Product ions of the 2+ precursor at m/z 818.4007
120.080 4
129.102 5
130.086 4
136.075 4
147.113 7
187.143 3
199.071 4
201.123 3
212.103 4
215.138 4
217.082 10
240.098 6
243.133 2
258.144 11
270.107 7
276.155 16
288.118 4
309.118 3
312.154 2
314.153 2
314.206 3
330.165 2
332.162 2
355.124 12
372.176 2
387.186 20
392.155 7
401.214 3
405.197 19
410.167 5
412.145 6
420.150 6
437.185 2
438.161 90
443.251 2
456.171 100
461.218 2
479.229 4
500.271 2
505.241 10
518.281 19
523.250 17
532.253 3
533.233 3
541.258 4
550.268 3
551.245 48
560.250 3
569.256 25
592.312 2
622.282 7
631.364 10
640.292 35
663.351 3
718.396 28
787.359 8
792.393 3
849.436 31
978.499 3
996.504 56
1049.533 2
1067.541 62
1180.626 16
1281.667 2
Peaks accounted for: none
Candidate peptides: no reliable match

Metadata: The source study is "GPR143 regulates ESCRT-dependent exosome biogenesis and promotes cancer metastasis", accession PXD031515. Derived from Homo sapiens. Instrument: Q Exactive.